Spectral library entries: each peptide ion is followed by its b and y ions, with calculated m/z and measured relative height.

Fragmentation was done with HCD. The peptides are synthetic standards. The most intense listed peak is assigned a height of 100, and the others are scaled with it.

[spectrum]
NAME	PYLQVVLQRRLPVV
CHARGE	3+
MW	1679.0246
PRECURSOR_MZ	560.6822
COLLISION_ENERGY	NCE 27
# | mz | Abund | Ion
---: | ---: | ---: | ---:
1 | 261.12 | 21 | b2
2 | 374.21 | 5 | b3
3 | 490.82 | 1 | y8²⁺
4 | 502.27 | 1 | b4
5 | 540.36 | 5 | y9²⁺
6 | 589.89 | 11 | y10²⁺
7 | 653.92 | 32 | y11²⁺
8 | 710.46 | 100 | y12²⁺
9 | 791.99 | 53 | y13²⁺

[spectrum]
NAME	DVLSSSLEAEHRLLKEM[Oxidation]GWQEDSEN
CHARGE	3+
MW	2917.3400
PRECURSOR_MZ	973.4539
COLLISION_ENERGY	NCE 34
# | mz | Abund | Ion
---: | ---: | ---: | ---:
1 | 133.06 | 27 | y1
2 | 215.10 | 100 | b2
3 | 262.10 | 5 | y2
4 | 328.19 | 26 | b3
5 | 349.14 | 3 | y3
6 | 415.22 | 9 | b4
7 | 593.20 | 3 | y5
8 | 719.37 | 1 | b13²⁺
9 | 721.26 | 4 | y6
10 | 902.45 | 3 | b9
11 | 944.44 | 4 | y15²⁺
12 | 1044.48 | 3 | y17²⁺
13 | 1099.55 | 2 | b19²⁺
14 | 1109.00 | 3 | y18²⁺
15 | 1165.54 | 5 | y19²⁺
16 | 1168.55 | 3 | b11
17 | 1209.06 | 3 | y20²⁺
18 | 1252.57 | 4 | y21²⁺
19 | 1296.09 | 12 | y22²⁺
20 | 1352.63 | 4 | y23²⁺

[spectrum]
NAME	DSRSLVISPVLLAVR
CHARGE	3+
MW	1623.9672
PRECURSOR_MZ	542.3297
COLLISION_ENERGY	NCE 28
# | mz | Abund | Ion
---: | ---: | ---: | ---:
1 | 175.12 | 3 | y1
2 | 274.19 | 5 | y2
3 | 286.20 | 4 | y5²⁺
4 | 329.68 | 5 | b6²⁺
5 | 335.73 | 1 | y6²⁺
6 | 345.22 | 21 | y3
7 | 384.26 | 100 | y7²⁺
8 | 386.22 | 6 | b7²⁺
9 | 427.78 | 30 | y8²⁺
10 | 429.74 | 18 | b8²⁺
11 | 458.31 | 31 | y4
12 | 478.26 | 10 | b9²⁺
13 | 527.80 | 6 | b10²⁺
14 | 559.28 | 6 | b5
15 | 571.39 | 34 | y5
16 | 584.34 | 3 | b11²⁺
17 | 658.35 | 29 | b6
18 | 670.46 | 9 | y6
19 | 767.51 | 34 | y7
20 | 771.44 | 20 | b7
21 | 854.55 | 12 | y8
22 | 858.47 | 21 | b8
23 | 967.63 | 2 | y9
24 | 1054.59 | 5 | b10
25 | 1167.67 | 1 | b11